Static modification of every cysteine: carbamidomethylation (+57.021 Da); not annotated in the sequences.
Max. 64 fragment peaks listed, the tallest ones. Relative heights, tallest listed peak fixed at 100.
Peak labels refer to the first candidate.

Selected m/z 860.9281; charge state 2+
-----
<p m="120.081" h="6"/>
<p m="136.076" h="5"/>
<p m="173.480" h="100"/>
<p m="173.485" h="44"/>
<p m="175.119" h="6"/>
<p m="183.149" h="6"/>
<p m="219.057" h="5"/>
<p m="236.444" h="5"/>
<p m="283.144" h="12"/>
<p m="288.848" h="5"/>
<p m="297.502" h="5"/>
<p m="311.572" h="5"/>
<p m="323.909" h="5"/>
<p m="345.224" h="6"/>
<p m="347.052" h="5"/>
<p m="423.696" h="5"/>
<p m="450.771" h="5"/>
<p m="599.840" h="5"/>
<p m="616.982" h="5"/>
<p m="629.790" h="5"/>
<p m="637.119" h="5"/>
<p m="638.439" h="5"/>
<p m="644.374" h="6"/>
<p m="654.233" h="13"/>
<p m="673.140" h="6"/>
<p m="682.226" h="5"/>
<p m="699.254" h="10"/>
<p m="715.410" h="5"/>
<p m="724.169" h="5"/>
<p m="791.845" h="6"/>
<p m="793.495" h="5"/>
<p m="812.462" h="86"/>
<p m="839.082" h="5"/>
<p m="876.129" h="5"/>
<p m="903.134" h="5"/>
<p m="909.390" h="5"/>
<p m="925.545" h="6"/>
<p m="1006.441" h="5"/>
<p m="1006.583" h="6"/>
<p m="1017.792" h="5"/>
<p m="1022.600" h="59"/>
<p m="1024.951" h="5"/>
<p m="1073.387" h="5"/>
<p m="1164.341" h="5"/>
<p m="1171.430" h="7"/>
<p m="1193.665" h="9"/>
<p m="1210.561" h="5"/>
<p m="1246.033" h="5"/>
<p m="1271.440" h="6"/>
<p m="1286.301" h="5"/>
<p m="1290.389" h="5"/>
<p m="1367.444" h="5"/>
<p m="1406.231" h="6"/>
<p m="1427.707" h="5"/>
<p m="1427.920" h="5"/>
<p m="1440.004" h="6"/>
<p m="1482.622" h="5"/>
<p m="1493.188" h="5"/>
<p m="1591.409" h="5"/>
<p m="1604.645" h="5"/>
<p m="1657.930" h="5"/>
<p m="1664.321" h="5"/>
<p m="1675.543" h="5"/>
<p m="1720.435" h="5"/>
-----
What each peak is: 175.119 y1, 345.224 y3, 644.374 y6, 715.410 y7, 812.462 y8, 925.545 y9, 1022.600 y10, 1193.665 y12, 699.254 b6, 909.390 b8, 1006.441 b9, 682.226 b6-NH3, 283.144 a2, 120.081 imm. F, 136.076 imm. Y
Possible peptides:
* FYGCGNPIPAGIEGLR	very high
PTMs: only the fixed ones; Formula: C77H117N21O22S; Precursor mass error: +0.8 ppm; Share of listed intensity explained: 37%; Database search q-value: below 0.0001; Observed mass: 1719.842 Da

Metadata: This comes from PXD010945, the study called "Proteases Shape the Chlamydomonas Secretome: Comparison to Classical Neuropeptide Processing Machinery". Material from Chlamydomonas reinhardtii was analysed. Soluble mating secretome separated by SDS-PAGE, gel slices in-gel digested with trypsin; nanoUPLC C18 reversed-phase, 3-35% acetonitrile gradient, Orbitrap Fusion DDA; Mascot search. Recorded for this sample: material: soluble secretome of mating gametes; extract: SDS-PAGE gel slice, tryptic digest. The digesting enzyme was trypsin. Fragmentation was carried out by HCD, with Orbitrap Fusion as the instrument.